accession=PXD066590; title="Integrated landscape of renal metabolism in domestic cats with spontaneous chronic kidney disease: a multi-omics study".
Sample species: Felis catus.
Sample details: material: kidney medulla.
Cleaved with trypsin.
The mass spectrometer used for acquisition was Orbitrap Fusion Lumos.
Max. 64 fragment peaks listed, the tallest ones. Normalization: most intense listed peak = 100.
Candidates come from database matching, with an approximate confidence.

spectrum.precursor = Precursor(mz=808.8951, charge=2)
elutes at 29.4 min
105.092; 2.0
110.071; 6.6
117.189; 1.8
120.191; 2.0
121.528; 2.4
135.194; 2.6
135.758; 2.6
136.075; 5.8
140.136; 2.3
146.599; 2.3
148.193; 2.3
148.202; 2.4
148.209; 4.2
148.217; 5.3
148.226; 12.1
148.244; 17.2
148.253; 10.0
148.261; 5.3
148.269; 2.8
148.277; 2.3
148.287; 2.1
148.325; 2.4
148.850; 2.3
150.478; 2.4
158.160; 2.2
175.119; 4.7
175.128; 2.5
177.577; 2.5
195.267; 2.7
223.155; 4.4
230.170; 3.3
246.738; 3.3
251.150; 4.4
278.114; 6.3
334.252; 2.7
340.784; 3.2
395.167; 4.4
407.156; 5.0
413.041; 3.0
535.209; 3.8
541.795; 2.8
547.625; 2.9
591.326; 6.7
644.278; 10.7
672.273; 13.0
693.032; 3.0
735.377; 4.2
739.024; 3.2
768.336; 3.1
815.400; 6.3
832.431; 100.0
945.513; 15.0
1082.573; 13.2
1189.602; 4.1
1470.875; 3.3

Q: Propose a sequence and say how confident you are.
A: YNEQHIPGSPFTAR
ID confidence: 99%

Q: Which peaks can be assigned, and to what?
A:
110.071 imm H
136.075 imm Y
175.119 y1
223.155 int HI-CO
251.150 int HI
278.114 b2
395.167 int EQH
407.156 b3
535.209 b4
541.795 y10^2+
591.326 y5
644.278 a5
672.273 b5
735.377 y7
768.336 b6-NH3
815.400 y8-NH3
832.431 y8
945.513 y9
1082.573 y10

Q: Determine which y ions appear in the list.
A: y1, y5, y7, y8, y9 and y10.

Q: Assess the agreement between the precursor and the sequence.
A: The error is +0.8 ppm relative to the theoretical m/z of 808.8944.